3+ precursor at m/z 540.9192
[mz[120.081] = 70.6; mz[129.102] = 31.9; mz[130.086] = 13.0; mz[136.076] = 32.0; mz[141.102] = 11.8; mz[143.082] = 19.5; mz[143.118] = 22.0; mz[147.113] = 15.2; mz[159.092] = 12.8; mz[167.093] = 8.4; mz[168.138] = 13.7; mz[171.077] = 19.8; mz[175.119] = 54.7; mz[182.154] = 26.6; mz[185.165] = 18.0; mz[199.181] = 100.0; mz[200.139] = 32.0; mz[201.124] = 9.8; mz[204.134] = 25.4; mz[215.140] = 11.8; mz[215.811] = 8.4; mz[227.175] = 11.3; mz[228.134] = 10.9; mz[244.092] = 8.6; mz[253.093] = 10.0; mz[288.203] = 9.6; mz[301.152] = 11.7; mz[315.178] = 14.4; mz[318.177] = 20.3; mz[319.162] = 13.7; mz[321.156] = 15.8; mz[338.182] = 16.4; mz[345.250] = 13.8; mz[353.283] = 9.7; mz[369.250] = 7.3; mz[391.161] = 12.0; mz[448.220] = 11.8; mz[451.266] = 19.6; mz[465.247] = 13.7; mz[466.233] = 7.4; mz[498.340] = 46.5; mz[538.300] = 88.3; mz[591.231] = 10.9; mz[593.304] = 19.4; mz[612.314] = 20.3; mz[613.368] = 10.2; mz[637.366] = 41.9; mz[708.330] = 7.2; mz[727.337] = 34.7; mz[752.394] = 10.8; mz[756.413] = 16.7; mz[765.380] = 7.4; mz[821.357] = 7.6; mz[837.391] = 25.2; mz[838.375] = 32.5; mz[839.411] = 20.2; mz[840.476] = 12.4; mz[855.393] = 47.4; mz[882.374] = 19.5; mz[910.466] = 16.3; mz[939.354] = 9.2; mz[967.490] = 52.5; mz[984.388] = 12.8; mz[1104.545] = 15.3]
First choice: (cam)-GTWDHGASDVSLYR - 0.70; or another sequence or form - 0.30
Annotated peaks:
[mz[120.081] = 70.6 ?; mz[129.102] = 31.9 ?; mz[130.086] = 13.0 ?; mz[136.076] = 32.0 imm(Y); mz[141.102] = 11.8 ?; mz[143.082] = 19.5 ?; mz[143.118] = 22.0 ?; mz[147.113] = 15.2 ?; mz[159.092] = 12.8 imm(W); mz[167.093] = 8.4 ?; mz[168.138] = 13.7 ?; mz[171.077] = 19.8 ?; mz[175.119] = 54.7 y1; mz[182.154] = 26.6 ?; mz[185.165] = 18.0 ?; mz[199.181] = 100.0 ?; mz[200.139] = 32.0 ?; mz[201.124] = 9.8 ?; mz[204.134] = 25.4 ?; mz[215.140] = 11.8 ?; mz[215.811] = 8.4 ?; mz[227.175] = 11.3 ?; mz[228.134] = 10.9 ?; mz[244.092] = 8.6 ?; mz[253.093] = 10.0 ?; mz[288.203] = 9.6 ?; mz[301.152] = 11.7 ?; mz[315.178] = 14.4 ?; mz[318.177] = 20.3 ?; mz[319.162] = 13.7 ?; mz[321.156] = 15.8 y2-NH3; mz[338.182] = 16.4 y2; mz[345.250] = 13.8 ?; mz[353.283] = 9.7 ?; mz[369.250] = 7.3 ?; mz[391.161] = 12.0 ?; mz[448.220] = 11.8 ?; mz[451.266] = 19.6 y3; mz[465.247] = 13.7 ?; mz[466.233] = 7.4 ?; mz[498.340] = 46.5 ?; mz[538.300] = 88.3 y4; mz[591.231] = 10.9 ?; mz[593.304] = 19.4 ?; mz[612.314] = 20.3 ?; mz[613.368] = 10.2 ?; mz[637.366] = 41.9 y5; mz[708.330] = 7.2 ?; mz[727.337] = 34.7 ?; mz[752.394] = 10.8 y6; mz[756.413] = 16.7 ?; mz[765.380] = 7.4 ?; mz[821.357] = 7.6 ?; mz[837.391] = 25.2 ?; mz[838.375] = 32.5 ?; mz[839.411] = 20.2 ?; mz[840.476] = 12.4 ?; mz[855.393] = 47.4 ?; mz[882.374] = 19.5 ?; mz[910.466] = 16.3 y8; mz[939.354] = 9.2 ?; mz[967.490] = 52.5 y9; mz[984.388] = 12.8 b9; mz[1104.545] = 15.3 y10]

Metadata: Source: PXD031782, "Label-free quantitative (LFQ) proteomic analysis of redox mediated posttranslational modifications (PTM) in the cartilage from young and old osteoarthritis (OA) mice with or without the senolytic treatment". The sample is from Mus musculus. The study asks whether intra-articular senolytic treatment (UBX0101, a p53/MDM2 interaction inhibitor) changes oxidative post-translational modifications (advanced glycation and lipoxidation end products) and protein abundance in knee joint cartilage of young and aged mice with surgically induced osteoarthritis. Young (10 week) and aged (19 month) male mice received anterior cruciate ligament transection and then vehicle or UBX0101 injections, and cartilage proteins were analysed by label-free proteomics. Experimental condition: strain: C57BL/6; material: knee joint cartilage; health: osteoarthritis (anterior cruciate ligament transection). Proteolysis: trypsin. The data come from Q Exactive HF.